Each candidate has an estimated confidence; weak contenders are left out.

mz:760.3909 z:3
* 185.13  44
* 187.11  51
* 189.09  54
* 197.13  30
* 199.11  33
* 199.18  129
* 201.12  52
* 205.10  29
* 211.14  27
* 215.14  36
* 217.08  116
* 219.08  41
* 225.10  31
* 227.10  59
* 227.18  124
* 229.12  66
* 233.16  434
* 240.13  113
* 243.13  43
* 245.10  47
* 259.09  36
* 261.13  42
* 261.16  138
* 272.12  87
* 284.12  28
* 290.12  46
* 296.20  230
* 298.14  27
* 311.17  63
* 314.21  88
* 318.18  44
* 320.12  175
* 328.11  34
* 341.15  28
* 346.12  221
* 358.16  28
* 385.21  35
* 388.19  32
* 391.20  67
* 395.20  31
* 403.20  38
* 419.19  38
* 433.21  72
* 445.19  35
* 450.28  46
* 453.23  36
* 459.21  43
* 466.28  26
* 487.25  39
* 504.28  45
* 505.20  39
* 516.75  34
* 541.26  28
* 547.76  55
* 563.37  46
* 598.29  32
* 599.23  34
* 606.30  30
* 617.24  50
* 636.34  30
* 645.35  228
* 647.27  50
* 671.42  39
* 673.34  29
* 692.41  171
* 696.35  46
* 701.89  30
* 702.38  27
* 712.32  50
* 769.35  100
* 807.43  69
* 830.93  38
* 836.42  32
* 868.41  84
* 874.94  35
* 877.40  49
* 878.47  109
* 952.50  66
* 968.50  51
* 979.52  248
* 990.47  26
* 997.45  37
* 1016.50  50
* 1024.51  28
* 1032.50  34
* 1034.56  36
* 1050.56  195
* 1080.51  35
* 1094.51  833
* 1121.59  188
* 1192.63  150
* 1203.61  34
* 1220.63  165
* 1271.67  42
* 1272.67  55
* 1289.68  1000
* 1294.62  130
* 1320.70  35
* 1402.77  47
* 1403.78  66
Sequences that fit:
  LFGDVSEELPAAATADELFKR, probability 0.99
Modified residues: none
Chemical formula: C102H159N25O34
Mass error: +1.2 ppm
Explained intensity: 55%
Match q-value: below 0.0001
From protein: Chlorophyllide reductase, BchX subunit (bchX, Q8KCJ6)
Location: 289-309
What each peak is: {"y12": 1289.68, "a2": 233.16, "y8": 979.52, "y12^2+": 645.35, "int. SEE": 346.12, "y9": 1050.56, "y10": 1121.59, "int. FGD": 320.12, "y5": 692.41, "y11": 1192.63, "b2": 261.16, "int. SE": 217.08, "int. PAA": 240.13, "y7": 878.47, "int. GDV": 272.12, "b4": 433.21, "y6": 807.43, "y13 isotope": 1403.78, "int. PAAA": 311.17, "y12-NH3": 1272.67, "int. SE-CO": 189.09, "int. VS": 187.11, "b8": 877.40, "y13": 1402.77, "y3": 450.28, "y4": 563.37, "b3": 318.18, "int. SEEL": 459.21, "int. EL": 243.13, "y12-H2O": 1271.67, "int. FGDV": 419.19, "y15^2+": 830.93, "int. EE": 259.09, "int. EL-CO": 215.14, "int. VSEE": 445.19, "int. SEE-H2O": 328.11, "y13^2+": 701.89, "y12-H2O^2+": 636.34, "int. FG": 205.10, "int. DEL": 358.16, "int. LP": 211.14, "b9": 990.47}

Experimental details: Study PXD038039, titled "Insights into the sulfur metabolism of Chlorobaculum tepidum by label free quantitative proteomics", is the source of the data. The sample comes from Chlorobaculum tepidum TLS. Sample conditions: material: whole cell lysate; time: 40 hours post incubation. The proteins were cleaved with trypsin. Spectra were acquired by HCD fragmentation.